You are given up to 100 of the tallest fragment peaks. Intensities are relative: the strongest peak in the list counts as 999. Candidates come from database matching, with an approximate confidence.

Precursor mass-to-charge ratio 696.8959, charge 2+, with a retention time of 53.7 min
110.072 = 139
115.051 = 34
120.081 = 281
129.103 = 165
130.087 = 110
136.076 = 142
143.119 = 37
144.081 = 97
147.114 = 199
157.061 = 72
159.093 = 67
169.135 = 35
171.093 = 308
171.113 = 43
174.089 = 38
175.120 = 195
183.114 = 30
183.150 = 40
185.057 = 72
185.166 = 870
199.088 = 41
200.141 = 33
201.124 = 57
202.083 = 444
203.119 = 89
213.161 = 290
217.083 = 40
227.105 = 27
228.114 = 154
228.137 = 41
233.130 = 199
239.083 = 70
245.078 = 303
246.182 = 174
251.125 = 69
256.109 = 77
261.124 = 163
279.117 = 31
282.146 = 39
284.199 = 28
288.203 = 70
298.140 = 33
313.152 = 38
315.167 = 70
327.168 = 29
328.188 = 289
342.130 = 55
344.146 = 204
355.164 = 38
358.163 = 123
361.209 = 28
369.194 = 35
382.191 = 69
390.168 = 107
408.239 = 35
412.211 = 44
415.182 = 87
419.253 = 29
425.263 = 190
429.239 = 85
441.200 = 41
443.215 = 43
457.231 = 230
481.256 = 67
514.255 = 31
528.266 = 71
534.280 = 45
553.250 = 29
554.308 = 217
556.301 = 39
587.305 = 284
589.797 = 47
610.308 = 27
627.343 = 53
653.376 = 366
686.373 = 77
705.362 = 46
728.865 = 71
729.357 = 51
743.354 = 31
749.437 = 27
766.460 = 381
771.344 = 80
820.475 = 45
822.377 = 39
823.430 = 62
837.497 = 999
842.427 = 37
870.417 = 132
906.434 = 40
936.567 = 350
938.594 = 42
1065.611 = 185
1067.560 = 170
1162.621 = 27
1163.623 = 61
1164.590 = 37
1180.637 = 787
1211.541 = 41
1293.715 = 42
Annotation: 175.120: y1+ +R | 288.203: y2+ +L | 425.263: y3+ +H | 554.308: y4+ +E | 653.376: y5+ +V | 766.460: y6+ +L | 837.497: y7+ +A | 419.253: y7++ | 936.567: y8+ +V | 1065.611: y9+ +E | 1180.637: y10+ +D | 1293.715: y11+ +I | 213.161: b2+ +VI | 328.188: b3+ +D | 457.231: b4+ +E | 556.301: b5+ +V | 627.343: b6+ +A | 408.239: y3-NH3+ | 749.437: y6-NH3+ | 820.475: y7-NH3+ | 1162.621: y10-H2O+ | 185.166: a2+ | 429.239: a4+ | 143.119: internal VA-CO | 171.113: internal VA | 217.083: internal DE-CO | 245.078: internal DE | 284.199: internal VAL | 344.146: internal DEV | 358.163: internal IDE | 415.182: internal DEVA | 110.072: immonium H
Suggested sequence: VIDEVALVEHLR
Confidence in the match: almost certain, 99%
Also possible: n/a
Chemical formula: C62H105N17O19
Precursor error: -0.0 ppm
Share of listed intensity explained: 55%
Bond coverage: 11 of 11
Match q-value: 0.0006
Measured neutral mass: 1391.777 Da
Order not fixed by the main ion series: none

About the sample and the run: Peptides were generated by digestion with trypsin. Fragmented using HCD.